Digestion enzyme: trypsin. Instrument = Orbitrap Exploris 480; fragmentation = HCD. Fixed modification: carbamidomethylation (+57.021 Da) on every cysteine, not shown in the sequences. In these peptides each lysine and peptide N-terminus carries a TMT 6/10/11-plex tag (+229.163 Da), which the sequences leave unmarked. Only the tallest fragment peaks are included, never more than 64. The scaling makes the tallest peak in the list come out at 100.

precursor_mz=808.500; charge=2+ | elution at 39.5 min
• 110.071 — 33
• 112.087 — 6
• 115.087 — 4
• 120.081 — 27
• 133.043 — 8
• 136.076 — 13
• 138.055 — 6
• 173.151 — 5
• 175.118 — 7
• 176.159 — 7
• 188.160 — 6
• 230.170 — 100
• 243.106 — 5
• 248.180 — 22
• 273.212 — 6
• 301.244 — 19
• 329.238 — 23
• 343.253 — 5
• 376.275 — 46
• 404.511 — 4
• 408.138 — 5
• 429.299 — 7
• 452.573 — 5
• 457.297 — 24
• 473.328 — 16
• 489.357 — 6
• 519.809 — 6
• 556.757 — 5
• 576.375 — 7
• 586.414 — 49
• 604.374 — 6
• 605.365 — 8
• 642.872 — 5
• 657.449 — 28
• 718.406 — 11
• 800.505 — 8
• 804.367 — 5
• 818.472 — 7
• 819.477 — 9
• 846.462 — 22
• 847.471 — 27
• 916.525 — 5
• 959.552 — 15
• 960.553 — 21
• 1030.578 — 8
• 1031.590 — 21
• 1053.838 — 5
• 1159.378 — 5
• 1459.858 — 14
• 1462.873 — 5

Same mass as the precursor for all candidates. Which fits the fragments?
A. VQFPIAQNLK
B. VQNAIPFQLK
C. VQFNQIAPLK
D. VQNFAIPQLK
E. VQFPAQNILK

Choose C, VQFNQIAPLK. Matched b and y ions stand at 5 for A, 4 for B, 11 for C, 5 for D and 5 for E.

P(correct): 99%
Peak annotations:
Imm-F 120.081
whole tag 230.170
int. NQ 243.106
a1 301.244
b1 329.238
y1 376.275
a2 429.299
b2 457.297
y2 489.357
a3 576.375
y3 586.414
b3 604.374
y4 657.449
b4 718.406
a5 818.472
b5 846.462
b6 959.552
b7 1030.578